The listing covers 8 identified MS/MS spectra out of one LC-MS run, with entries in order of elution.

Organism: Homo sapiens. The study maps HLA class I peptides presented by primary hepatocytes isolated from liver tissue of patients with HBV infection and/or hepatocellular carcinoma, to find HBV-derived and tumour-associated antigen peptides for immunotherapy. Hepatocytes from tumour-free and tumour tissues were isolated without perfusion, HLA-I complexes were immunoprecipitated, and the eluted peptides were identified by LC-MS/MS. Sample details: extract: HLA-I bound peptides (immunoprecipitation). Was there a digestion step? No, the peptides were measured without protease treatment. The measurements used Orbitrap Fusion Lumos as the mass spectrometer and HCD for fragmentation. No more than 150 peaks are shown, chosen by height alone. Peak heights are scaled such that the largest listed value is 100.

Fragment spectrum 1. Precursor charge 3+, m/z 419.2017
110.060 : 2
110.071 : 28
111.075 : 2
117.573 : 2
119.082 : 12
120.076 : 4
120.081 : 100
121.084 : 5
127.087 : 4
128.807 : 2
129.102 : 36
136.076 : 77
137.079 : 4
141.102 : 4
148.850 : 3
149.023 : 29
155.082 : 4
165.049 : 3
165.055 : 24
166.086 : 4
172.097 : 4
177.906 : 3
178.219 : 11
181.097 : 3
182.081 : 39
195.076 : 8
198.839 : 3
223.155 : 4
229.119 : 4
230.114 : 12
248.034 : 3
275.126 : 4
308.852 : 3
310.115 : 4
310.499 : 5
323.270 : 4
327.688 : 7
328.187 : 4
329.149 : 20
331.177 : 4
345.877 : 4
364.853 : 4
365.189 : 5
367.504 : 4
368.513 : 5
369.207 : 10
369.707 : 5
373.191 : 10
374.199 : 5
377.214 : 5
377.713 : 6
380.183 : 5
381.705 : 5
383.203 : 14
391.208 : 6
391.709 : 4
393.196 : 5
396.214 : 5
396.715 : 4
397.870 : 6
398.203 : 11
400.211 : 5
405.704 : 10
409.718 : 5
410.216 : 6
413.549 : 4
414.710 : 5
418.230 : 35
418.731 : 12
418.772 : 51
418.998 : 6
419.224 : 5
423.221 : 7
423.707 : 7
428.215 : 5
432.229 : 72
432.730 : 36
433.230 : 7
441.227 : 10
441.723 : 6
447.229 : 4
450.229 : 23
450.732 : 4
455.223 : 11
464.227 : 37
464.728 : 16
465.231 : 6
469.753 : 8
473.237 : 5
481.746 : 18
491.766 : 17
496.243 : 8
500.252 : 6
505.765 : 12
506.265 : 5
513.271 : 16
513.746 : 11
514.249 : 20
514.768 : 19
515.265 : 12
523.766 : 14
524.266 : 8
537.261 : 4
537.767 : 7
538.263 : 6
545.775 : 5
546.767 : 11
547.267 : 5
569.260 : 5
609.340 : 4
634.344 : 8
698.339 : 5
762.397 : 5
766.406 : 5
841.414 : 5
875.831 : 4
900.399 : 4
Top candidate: TQKRM(ox)EHFY
Chance of being right: 0.90
Marked peaks:
imm(H) 110.07
imm(H) M+1 111.08
imm(F) 120.08
imm(F) M+1 121.08
imm(Y) 136.08
imm(Y) M+1 137.08
y1 182.08
b2 230.11
y2 329.15
b5++ 331.18
p-CH4SO+++ 397.87
b7-H2O++ 455.22
b7++ 464.23
b7++ M+1 464.73
b7++ M+2 465.23
y7-CH4SO++ 481.75
y7++ 513.75
b8++ 537.77
b8++ M+1 538.26
y8-NH3++ 569.26

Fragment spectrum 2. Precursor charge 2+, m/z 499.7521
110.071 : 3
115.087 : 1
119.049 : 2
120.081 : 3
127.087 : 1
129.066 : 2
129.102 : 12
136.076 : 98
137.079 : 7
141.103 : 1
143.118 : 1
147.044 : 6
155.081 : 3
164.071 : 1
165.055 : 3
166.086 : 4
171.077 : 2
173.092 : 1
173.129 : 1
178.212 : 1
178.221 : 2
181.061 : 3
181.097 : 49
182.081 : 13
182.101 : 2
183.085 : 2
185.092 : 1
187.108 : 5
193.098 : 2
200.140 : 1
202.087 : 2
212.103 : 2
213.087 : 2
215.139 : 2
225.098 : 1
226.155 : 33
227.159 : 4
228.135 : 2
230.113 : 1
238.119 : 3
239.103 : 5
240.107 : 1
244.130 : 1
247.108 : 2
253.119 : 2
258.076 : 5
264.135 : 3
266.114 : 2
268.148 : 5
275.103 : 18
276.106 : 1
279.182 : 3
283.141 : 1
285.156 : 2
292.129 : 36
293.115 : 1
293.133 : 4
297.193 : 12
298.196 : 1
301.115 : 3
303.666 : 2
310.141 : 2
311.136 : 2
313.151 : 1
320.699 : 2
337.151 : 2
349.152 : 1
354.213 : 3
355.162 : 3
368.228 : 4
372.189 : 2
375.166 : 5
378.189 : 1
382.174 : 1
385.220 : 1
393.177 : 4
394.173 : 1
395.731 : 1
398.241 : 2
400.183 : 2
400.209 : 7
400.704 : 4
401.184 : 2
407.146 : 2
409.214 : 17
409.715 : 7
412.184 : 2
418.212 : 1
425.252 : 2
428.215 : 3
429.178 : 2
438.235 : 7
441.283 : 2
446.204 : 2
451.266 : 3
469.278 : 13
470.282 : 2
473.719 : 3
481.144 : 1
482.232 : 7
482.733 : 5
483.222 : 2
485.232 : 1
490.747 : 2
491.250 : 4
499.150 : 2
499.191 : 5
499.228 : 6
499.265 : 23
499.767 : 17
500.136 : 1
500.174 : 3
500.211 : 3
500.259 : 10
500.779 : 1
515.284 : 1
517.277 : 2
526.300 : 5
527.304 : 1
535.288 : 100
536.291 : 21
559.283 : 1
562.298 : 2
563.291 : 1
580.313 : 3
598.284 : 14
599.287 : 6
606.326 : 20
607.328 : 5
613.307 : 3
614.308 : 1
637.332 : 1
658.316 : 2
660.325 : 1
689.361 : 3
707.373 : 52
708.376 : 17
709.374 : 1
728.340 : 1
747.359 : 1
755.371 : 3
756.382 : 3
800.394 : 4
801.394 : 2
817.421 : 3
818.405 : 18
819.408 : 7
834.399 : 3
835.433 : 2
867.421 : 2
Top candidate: YQTAPKAGY
Chance of being right: 0.99
Marked peaks:
AG internal 129.07
imm(Y) 136.08
imm(Y) M+1 137.08
TA-H2O internal 155.08
y1-H2O 164.07
TA internal 173.09
y1 182.08
y1 M+1 183.09
KA internal 200.14
QT-H2O internal 212.10
PK internal 226.16
PK internal M+1 227.16
QT internal 230.11
y2 239.10
y2 M+1 240.11
a2 264.14
y5++ 268.15
b2-NH3 275.10
b2-NH3 M+1 276.11
b2 292.13
b2 M+1 293.13
APK internal 297.19
APK internal M+1 298.20
y6++ 303.67
y3 310.14
PKAG internal 354.21
APKA internal 368.23
b7-NH3++ 372.19
b3-H2O 375.17
b3 393.18
TAPK internal 398.24
b8-H2O++ 400.21
b8-NH3++ 400.70
b8++ 409.21
b8++ M+1 409.72
y4 438.24
b4-H2O 446.20
p-H2O++ 490.75
y5 535.29
y5 M+1 536.29
y6 606.33
y6 M+1 607.33
b6 689.36
y7 707.37
y7 M+1 708.38
y7 M+2 709.37
b8-NH3 800.39
b8-NH3 M+1 801.39
b8 817.42
y8-NH3 818.41
y8-NH3 M+1 819.41
y8 835.43

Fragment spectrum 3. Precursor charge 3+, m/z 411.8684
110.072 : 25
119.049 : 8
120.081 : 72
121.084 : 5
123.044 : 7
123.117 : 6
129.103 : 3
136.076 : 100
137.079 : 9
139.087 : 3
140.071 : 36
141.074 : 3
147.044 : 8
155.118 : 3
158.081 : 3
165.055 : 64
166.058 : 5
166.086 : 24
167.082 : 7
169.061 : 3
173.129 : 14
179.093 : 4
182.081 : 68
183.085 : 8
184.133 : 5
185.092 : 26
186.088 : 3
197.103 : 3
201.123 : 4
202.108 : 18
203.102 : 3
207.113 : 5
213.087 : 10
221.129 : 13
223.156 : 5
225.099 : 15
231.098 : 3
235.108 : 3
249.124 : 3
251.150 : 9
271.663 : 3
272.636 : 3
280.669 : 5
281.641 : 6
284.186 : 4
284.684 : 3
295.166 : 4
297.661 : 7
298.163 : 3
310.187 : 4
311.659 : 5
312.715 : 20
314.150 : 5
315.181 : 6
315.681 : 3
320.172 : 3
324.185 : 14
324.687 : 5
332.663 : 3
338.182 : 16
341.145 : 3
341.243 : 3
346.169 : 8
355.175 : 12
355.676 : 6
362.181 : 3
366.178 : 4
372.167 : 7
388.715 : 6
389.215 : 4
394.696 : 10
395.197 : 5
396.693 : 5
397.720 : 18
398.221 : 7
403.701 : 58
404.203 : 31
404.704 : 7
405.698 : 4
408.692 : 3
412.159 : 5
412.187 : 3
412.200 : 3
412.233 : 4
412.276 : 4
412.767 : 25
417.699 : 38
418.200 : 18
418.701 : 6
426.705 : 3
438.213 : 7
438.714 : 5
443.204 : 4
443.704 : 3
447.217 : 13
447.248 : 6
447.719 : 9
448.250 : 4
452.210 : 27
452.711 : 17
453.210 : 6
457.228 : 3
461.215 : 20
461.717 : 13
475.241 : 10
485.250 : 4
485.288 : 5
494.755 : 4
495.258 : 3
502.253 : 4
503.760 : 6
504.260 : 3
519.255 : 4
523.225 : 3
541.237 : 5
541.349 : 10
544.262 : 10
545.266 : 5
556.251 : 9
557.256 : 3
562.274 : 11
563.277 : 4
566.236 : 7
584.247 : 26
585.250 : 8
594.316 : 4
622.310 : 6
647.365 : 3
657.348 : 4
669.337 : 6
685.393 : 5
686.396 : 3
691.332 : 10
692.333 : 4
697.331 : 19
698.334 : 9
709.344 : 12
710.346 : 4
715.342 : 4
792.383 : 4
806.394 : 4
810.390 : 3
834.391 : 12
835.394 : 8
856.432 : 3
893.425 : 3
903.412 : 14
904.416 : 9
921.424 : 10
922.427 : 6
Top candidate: ETFSHIHSIY
Chance of being right: 0.99
Marked peaks:
imm(H) 110.07
imm(F) 120.08
imm(F) M+1 121.08
imm(Y) 136.08
imm(Y) M+1 137.08
y1 182.08
y1 M+1 183.09
a2 203.10
b2-H2O 213.09
b2 231.10
y2 295.17
SHI-H2O internal 320.17
SHI internal 338.18
FSH internal 372.17
b7-H2O++ 417.70
b7-H2O++ M+1 418.20
b7-H2O++ M+2 418.70
b7++ 426.71
b8-H2O++ 461.22
b8-H2O++ M+1 461.72
SHIH internal 475.24
FSHI internal 485.25
y8++ 502.25
y4 519.26
b5-H2O 584.25
b5-H2O M+1 585.25
b6-H2O 697.33
b6-H2O M+1 698.33
b6 715.34
b7-H2O 834.39
b7-H2O M+1 835.39
y7 856.43
b8-H2O 921.42
b8-H2O M+1 922.43

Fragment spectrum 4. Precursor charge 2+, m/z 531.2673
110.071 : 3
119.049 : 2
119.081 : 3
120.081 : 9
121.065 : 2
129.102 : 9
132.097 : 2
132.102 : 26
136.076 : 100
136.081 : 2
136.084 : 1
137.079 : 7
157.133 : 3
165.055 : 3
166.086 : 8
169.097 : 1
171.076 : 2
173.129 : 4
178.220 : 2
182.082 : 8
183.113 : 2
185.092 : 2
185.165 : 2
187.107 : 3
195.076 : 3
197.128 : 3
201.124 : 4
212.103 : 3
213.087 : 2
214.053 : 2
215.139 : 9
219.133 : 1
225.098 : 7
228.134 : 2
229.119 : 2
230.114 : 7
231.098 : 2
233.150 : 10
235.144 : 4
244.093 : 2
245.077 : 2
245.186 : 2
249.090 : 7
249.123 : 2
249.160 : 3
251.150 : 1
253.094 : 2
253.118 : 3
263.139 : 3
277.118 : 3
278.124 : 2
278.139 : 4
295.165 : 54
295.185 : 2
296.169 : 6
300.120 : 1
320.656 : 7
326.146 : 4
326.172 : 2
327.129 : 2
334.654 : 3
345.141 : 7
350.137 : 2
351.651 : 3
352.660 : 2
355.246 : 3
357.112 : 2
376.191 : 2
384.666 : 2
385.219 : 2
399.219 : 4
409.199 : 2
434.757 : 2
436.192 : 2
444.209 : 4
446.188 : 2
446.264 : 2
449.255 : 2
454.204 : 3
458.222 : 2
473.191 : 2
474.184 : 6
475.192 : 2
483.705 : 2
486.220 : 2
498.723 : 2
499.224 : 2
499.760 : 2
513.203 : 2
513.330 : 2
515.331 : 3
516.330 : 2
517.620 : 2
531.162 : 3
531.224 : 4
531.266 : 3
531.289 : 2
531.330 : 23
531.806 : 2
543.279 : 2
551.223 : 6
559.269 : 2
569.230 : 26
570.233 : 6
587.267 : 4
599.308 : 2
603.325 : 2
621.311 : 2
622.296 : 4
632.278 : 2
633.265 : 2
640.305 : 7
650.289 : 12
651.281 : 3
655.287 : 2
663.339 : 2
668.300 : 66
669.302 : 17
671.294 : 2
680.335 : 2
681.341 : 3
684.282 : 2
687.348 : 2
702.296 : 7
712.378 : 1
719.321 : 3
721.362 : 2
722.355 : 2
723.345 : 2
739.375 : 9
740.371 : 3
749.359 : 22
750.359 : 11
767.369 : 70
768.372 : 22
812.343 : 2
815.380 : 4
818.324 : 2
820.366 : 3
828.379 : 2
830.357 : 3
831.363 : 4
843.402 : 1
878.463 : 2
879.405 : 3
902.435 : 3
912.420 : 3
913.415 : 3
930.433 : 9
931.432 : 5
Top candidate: SHTQDVVYL
Chance of being right: 0.99
Marked peaks:
imm(H) 110.07
y1 132.10
imm(Y) 136.08
imm(Y) M+1 137.08
TQ-H2O internal 212.10
b2 225.10
TQ internal 230.11
VY-CO internal 235.14
QD internal 244.09
VY internal 263.14
y2 295.17
y2 M+1 296.17
b3 326.15
TQD-H2O internal 327.13
b6++ 334.65
TQD internal 345.14
b4-H2O 436.19
TQDV internal 444.21
b4 454.20
p++ 531.27
b5-H2O 551.22
b5 569.23
b5 M+1 570.23
a6 640.31
b6-H2O 650.29
b6 668.30
b6 M+1 669.30
a7 739.38
b7-H2O 749.36
b7-H2O M+1 750.36
b7 767.37
b7 M+1 768.37
a8 902.44
b8-H2O 912.42
b8-H2O M+1 913.42
b8 930.43
b8 M+1 931.43

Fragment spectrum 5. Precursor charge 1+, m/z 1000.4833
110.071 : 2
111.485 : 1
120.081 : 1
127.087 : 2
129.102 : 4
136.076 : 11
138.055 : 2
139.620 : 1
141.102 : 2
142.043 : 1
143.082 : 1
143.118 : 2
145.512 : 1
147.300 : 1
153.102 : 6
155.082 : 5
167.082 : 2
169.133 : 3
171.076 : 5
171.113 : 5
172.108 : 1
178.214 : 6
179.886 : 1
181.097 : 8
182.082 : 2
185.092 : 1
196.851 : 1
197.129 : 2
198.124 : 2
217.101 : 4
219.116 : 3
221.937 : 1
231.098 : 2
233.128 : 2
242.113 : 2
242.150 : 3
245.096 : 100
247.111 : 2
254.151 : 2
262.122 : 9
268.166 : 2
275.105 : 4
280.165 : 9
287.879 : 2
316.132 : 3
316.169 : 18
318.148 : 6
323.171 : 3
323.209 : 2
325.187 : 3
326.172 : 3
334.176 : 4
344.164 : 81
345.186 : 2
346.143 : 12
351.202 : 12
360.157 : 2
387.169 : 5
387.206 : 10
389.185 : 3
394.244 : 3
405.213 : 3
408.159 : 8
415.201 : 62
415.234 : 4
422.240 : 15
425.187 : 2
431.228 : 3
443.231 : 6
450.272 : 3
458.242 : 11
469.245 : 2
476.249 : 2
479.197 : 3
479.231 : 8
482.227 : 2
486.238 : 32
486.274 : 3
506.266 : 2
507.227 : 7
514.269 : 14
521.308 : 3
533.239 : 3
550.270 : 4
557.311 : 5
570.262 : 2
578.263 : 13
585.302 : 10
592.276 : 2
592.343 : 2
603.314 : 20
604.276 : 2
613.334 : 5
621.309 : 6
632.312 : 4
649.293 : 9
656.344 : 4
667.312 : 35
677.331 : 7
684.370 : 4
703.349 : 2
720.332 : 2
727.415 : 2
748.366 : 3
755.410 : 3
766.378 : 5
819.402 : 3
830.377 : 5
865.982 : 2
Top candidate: VAYPM(ox)VAAY
Chance of being right: 0.90
Marked peaks:
imm(Y) 136.08
a2 143.12
b2 171.11
y1 182.08
b3 334.18
y4-H2O 405.21
b4 431.23
b5-CH4SO 514.27
a5 550.27
y5 570.26
b5 578.26
y6-CH4SO 603.31
b6-CH4SO 613.33
y6 667.31
b6 677.33
b7-CH4SO 684.37
b7 748.37
b8-CH4SO 755.41
y7-CH4SO 766.38
b8 819.40
y7 830.38

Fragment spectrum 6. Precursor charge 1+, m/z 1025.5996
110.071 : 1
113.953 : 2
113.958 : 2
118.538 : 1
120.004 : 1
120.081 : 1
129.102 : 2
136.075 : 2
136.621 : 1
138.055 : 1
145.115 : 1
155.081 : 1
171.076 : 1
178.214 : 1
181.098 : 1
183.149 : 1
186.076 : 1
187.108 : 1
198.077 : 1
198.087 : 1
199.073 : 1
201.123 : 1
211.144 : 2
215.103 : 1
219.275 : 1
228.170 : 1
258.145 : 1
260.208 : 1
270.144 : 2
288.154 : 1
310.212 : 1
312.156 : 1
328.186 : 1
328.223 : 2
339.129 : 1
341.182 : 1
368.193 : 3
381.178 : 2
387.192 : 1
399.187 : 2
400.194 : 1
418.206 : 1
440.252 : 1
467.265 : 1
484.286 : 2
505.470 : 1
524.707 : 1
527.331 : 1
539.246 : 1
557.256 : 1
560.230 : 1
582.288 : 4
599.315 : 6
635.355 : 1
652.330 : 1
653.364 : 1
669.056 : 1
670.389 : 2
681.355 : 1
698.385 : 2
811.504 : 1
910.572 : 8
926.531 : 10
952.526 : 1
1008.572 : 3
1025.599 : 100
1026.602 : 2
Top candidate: DVIRDVPLV
Chance of being right: 0.99
Marked peaks:
a2 187.11
b2 215.10
y3-H2O 310.21
DVP internal 312.16
b3 328.19
y3 328.22
b4-NH3 467.27
b4 484.29
b5-NH3 582.29
b5 599.32
a6 670.39
b6-NH3 681.36
b6 698.39
y7 811.50
y8 910.57
p-NH3 1008.57
p 1025.60
p M+1 1026.60

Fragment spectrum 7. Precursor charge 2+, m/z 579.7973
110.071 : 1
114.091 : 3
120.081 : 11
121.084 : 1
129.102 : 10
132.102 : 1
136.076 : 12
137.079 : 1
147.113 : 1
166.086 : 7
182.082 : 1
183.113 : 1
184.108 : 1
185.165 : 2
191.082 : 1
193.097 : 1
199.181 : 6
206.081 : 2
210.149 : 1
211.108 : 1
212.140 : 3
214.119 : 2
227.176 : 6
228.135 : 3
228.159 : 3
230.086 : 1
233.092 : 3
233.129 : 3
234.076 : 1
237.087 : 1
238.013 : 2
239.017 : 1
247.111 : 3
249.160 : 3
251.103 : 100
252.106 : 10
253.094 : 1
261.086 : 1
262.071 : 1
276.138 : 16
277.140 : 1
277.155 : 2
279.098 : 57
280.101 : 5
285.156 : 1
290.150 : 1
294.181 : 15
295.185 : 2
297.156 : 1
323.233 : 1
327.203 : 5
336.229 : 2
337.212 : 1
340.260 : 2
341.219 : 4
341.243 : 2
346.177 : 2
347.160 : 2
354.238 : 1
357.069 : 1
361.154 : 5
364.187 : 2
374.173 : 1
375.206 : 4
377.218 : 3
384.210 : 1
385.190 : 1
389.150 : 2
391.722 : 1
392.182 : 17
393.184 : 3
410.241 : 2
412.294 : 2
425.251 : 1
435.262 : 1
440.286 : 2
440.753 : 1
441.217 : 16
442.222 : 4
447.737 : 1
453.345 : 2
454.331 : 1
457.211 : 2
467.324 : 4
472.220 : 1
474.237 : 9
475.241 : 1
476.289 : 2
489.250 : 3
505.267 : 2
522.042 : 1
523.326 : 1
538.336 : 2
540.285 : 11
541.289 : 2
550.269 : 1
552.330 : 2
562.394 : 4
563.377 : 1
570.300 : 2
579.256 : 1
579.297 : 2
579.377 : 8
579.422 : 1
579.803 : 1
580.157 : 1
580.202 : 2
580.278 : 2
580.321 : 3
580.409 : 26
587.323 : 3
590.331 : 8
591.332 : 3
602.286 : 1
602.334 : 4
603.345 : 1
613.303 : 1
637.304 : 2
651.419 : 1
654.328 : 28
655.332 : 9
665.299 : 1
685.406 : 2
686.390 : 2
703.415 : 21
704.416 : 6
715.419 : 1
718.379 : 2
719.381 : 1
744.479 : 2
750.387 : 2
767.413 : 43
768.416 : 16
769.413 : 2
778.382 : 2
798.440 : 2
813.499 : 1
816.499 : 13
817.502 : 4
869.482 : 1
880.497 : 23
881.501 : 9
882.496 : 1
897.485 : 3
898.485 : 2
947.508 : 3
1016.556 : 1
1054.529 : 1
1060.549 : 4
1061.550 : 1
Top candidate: DYILNVM(ox)KF
Chance of being right: 0.99
Marked peaks:
imm(F) 120.08
imm(F) M+1 121.08
imm(Y) 136.08
imm(Y) M+1 137.08
y1 166.09
IL-CO internal 199.18
NV internal 214.12
IL internal 227.18
LN internal 228.14
VM(ox) internal 247.11
a2 251.10
a2 M+1 252.11
b2-H2O 261.09
M(ox)K internal 276.14
M(ox)K internal M+1 277.14
y2-NH3 277.16
b2 279.10
b2 M+1 280.10
y2 294.18
y2 M+1 295.19
LNV internal 327.20
ILN internal 341.22
NVM(ox) internal 361.15
a3 364.19
b3-H2O 374.17
VM(ox)K internal 375.21
y3-CH4SO 377.22
y6++ 384.21
b3 392.18
b3 M+1 393.18
ILNV internal 440.29
y7++ 440.75
y3 441.22
y3 M+1 442.22
LNVM(ox) internal 474.24
LNVM(ox) internal M+1 475.24
y4-CH4SO 476.29
NVM(ox)K internal 489.25
b4 505.27
y4 540.29
y4 M+1 541.29
y5-CH4SO 590.33
y5-CH4SO M+1 591.33
b5-NH3 602.29
y5-NH3 637.30
y5 654.33
y5 M+1 655.33
y6-CH4SO 703.42
y6-CH4SO M+1 704.42
b6 718.38
b6 M+1 719.38
y6-NH3 750.39
y6 767.41
y6 M+1 768.42
y6 M+2 769.41
y7-CH4SO 816.50
y7-CH4SO M+1 817.50
y7 880.50
y7 M+1 881.50
y7 M+2 882.50

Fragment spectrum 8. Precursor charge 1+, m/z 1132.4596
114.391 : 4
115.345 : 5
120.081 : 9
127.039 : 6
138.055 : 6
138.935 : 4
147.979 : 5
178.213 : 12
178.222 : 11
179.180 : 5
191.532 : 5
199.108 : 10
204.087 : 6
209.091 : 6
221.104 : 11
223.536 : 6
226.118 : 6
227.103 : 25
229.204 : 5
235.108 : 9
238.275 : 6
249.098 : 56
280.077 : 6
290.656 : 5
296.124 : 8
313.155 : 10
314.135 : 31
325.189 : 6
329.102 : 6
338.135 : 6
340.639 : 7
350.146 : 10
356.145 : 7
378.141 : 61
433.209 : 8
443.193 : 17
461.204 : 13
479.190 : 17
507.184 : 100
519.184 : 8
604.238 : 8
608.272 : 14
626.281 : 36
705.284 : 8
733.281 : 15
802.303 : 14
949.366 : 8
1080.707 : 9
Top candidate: (pyro)-QHEEPESFF
Chance of being right: 0.99
Marked peaks:
imm(F) 120.08
EP-CO internal 199.11
EP-H2O internal 209.09
a2 221.10
EP internal 227.10
SF internal 235.11
b2 249.10
PES-H2O internal 296.12
y2 313.16
PES internal 314.14
EEP-H2O internal 338.14
a3 350.15
EEP internal 356.15
b3 378.14
PESF internal 461.20
a4 479.19
b4 507.18
b5 604.24
y5-H2O 608.27
y5 626.28
a6 705.28
b6 733.28
b7-H2O 802.30
b8-H2O 949.37